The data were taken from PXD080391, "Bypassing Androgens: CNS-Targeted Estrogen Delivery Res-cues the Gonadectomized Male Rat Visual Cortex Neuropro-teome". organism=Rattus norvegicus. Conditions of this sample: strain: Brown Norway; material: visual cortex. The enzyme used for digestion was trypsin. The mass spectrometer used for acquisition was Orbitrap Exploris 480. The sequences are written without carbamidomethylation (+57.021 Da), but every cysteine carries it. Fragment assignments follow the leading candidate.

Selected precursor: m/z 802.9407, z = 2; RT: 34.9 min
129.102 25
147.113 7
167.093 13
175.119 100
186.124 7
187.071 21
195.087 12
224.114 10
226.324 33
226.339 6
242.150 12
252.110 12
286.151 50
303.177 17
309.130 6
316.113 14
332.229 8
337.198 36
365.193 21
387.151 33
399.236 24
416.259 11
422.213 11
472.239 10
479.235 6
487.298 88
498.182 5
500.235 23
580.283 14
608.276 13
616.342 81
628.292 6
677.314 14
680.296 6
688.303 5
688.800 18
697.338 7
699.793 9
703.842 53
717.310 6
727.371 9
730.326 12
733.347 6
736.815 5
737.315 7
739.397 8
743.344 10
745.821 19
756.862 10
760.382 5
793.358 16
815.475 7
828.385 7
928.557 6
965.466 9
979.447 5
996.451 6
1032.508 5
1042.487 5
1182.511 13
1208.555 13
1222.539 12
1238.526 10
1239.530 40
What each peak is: y1-H2O 129.102, y1 147.113, b2 186.124, y3 332.229, y7 815.475, y8 928.557, b9 1032.508
Likeliest peptide: KGTDFQLNQLQGKK
Certainty: fairly high
Other contenders: none found
Molecular formula: C70H117N21O22 | Calculated monoisotopic mass: 1603.8682 Da | Share of listed intensity explained: 6% | Cleavages seen: 6 of 13 | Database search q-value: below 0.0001